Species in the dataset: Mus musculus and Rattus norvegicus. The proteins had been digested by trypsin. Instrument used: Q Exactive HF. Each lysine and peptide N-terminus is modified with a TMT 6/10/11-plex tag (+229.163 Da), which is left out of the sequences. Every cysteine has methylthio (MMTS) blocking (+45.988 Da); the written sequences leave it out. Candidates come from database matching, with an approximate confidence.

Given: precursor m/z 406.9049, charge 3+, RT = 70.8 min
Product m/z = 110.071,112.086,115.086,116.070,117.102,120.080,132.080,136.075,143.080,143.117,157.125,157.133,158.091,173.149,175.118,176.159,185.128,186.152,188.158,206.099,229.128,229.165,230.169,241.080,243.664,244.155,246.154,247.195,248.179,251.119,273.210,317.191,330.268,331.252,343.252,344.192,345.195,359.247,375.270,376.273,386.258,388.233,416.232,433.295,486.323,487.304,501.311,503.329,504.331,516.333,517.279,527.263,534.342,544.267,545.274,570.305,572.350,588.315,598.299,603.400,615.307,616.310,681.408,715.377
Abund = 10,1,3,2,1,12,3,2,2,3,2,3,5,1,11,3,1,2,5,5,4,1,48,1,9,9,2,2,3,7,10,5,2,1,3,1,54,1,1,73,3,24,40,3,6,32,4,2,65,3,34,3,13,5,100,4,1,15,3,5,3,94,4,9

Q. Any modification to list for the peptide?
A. None to report.

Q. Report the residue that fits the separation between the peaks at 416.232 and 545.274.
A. A residue mass of 129.043, that of glutamate (E), matches the observed gap of 129.042.

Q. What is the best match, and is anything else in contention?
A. DAEAVQK, probability 99%

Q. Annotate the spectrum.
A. intact tag 230.169; y2-17^2 244.155; b1 345.195; y1-17 359.247; y1 376.273; a2 388.233; b2 416.232; y2-18 486.323; y2-17 487.304; y2 504.331; a3 517.279; b3-18 527.263; b3 545.274; a4 588.315; b4-18 598.299; y3 603.400; b4 616.310; b5 715.377

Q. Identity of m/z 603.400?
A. m/z 603.400 represents y3, namely the last 3 residues (VQK), charge 1+.